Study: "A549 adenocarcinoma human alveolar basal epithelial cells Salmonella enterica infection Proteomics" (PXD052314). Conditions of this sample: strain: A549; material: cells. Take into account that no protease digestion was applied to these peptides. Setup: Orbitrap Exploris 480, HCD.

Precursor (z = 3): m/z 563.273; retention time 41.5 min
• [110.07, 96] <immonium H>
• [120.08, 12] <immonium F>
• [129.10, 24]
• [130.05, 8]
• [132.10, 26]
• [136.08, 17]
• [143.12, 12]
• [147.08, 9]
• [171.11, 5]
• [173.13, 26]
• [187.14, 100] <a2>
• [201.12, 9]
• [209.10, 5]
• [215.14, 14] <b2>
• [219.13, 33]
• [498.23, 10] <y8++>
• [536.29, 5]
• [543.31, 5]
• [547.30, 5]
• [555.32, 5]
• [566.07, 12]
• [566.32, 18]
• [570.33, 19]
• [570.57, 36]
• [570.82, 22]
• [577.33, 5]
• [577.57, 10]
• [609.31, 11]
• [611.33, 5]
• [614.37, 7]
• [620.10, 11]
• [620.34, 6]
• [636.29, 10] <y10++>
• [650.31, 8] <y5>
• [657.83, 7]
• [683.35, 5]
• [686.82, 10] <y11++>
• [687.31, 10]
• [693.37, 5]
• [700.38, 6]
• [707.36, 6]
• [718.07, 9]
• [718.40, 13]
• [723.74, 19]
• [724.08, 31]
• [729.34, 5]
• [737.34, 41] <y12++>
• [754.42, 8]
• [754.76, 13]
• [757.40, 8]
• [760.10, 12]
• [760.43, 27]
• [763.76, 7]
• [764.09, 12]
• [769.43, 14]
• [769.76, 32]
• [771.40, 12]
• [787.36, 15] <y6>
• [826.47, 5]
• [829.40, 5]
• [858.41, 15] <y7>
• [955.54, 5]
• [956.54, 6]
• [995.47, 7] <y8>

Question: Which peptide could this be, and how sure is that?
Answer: TITTFEHAHNMRVM
Match probability: 0.99

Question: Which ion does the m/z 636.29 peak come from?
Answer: At m/z 636.29: y10++, corresponding to the last 10 residues (FEHAHNMRVM), charge 2+.

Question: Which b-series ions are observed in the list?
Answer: b2.

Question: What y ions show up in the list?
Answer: y5, y6, y7, y8, y10, y11 and y12.